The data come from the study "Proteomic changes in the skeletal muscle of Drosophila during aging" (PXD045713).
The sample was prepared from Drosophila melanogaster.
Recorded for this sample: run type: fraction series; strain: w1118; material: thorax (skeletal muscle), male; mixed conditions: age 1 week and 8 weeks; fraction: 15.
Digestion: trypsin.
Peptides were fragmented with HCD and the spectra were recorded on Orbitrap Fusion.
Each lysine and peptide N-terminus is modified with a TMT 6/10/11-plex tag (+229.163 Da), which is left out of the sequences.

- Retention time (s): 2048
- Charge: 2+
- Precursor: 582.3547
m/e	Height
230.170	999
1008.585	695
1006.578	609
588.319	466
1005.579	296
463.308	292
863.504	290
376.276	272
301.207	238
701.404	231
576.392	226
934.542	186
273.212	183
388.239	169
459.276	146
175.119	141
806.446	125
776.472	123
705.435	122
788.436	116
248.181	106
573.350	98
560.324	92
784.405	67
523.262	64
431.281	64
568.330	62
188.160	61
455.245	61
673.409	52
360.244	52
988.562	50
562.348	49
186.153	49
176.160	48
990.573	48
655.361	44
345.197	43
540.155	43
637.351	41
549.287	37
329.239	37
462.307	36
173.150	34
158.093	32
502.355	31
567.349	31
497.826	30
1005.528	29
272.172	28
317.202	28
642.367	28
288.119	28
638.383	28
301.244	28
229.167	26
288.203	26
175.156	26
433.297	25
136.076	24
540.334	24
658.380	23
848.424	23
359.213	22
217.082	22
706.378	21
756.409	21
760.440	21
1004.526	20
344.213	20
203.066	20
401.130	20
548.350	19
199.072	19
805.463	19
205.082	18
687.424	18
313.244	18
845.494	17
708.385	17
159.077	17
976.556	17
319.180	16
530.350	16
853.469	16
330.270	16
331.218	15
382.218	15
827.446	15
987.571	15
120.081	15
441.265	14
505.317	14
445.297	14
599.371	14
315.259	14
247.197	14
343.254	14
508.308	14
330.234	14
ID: ASAELSK (prob. 99%)
Formula: C45[13C]8H92N10[15N]2O16 | Intensity explained: 52% | Bonds covered: 6 of 6 | Measured neutral mass: 1162.695 Da | Stretches of unproven order: none
Ions assigned: {"intact tag": 230.170, "b4": 588.319, "y2": 463.308, "y6": 863.504, "y1": 376.276, "b1": 301.207, "b5": 701.404, "y3": 576.392, "a1": 273.212, "b2": 388.239, "b3": 459.276, "y5": 776.472, "y4": 705.435, "b6": 788.436, "p-H2O++": 573.350, "a4": 560.324, "a3": 431.281, "a5": 673.409, "a2": 360.244, "internal-SAE": 288.119, "a6": 760.440, "y4-H2O++": 344.213, "y4-H2O": 687.424, "y6-H2O": 845.494, "b3-H2O": 441.265, "y2-H2O": 445.297}